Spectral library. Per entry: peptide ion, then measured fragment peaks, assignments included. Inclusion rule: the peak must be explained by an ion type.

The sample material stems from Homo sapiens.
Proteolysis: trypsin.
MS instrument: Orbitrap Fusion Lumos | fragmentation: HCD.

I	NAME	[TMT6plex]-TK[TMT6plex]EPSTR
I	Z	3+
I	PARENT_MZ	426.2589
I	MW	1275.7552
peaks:
[112.09,10] "immonium R-17"
[158.09,19] "y1-17"
[175.12,80] "y1"
[230.17,100] "tag ion"
[259.14,8] "y2-17"
[344.74,23] "b2^2"
[409.26,93] "b3^2"
[420.26,29] "prec-18^3"
[443.23,11] "y4-17"
[457.79,9] "b4^2"
[460.25,85] "y4"
[473.78,18] "y6^2"
[492.30,18] "b5-18^2"
[501.31,43] "b5^2"
[551.82,35] "b6^2"
Chance of being right: 98%

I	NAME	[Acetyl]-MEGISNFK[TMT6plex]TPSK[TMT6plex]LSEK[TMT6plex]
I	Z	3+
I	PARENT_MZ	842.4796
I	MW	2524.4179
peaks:
[174.06,17] "b1"
[230.17,100] "tag ion"
[303.10,17] "b2"
[360.12,51] "b3"
[376.27,34] "y1"
[592.35,18] "y3"
[623.89,35] "y7^2"
[674.41,12] "y8^2"
[705.43,14] "y4"
[741.78,16] "y14^3"
[784.79,18] "y15^3"
[836.81,51] "prec-17^3"
[853.05,13] "y9^2"
[1027.10,16] "y12^2"
Chance of being right: 99%

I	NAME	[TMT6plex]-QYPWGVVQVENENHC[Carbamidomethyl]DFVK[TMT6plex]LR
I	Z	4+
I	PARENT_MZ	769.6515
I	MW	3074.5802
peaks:
[110.07,7] "immonium H"
[120.08,9] "immonium F"
[136.08,8] "immonium Y"
[175.12,15] "y1"
[228.13,12] "internal VQ"
[230.17,24] "tag ion"
[358.23,22] "b1"
[446.30,9] "y5^2"
[521.29,59] "b2"
[583.83,7] "y7^2"
[652.36,14] "y8^2"
[680.35,10] "y20^4"
[709.38,18] "y9^2"
[765.40,8] "prec-17^4"
[773.91,9] "y10^2"
[776.43,7] "a4"
[804.42,15] "b4"
[822.41,8] "y11-17^2"
[830.93,26] "y11^2"
[861.45,100] "b5"
[886.45,9] "y12-18^2"
[886.94,19] "y12-17^2"
[891.60,16] "y5"
[895.45,36] "y12^2"
[932.52,15] "a6"
[936.47,14] "y13-17^2"
[944.98,31] "y13^2"
[960.52,58] "b6"
[1000.00,9] "y14-18^2"
[1000.50,32] "y14-17^2"
[1009.01,15] "y14^2"
[1058.55,13] "y15^2"
[1059.57,18] "b7"
[1166.66,13] "y7"
Chance of being right: 99%

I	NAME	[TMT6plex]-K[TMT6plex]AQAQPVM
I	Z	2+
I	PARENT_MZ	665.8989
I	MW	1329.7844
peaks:
[150.06,1] "y1"
[169.13,22] "internal PV-28"
[197.13,12] "internal PV"
[230.17,6] "tag ion"
[249.13,5] "y2"
[346.18,10] "y3"
[429.28,25] "b4^2"
[456.23,2] "y4-18"
[484.80,2] "b5-17^2"
[493.31,100] "b5^2"
[541.84,9] "b6^2"
[559.43,2] "a1"
[582.86,2] "b7-17^2"
[587.43,7] "b1"
[591.37,10] "b7^2"
[657.39,5] "prec-17^2"
[658.46,4] "b2"
[758.53,3] "a3"
[786.52,12] "b3"
[857.56,15] "b4"
[957.62,9] "a5"
[985.62,26] "b5"
Chance of being right: 99%

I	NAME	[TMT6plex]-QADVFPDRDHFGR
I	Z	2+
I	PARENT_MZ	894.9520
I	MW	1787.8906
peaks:
[110.07,4] "immonium H"
[175.12,14] "y1"
[230.17,30] "tag ion"
[330.24,8] "a1"
[358.23,26] "b1"
[401.27,7] "a2"
[429.27,7] "b2"
[499.24,8] "y4-17"
[516.27,100] "y4"
[544.29,73] "b3"
[623.31,46] "y10^2"
[631.29,23] "y5"
[643.36,20] "b4"
[770.37,11] "y6-17"
[787.39,23] "y6"
[790.43,31] "b5"
[807.90,17] "b12^2"
[885.95,73] "prec-18^2"
[886.44,97] "prec-17^2"
[982.44,8] "y8-17"
[1002.51,36] "b7"
[1228.57,10] "y10-17"
[1245.60,14] "y10"
[1256.62,7] "b9-17"
[1273.63,43] "b9"
[1614.79,7] "b12"
Chance of being right: 99%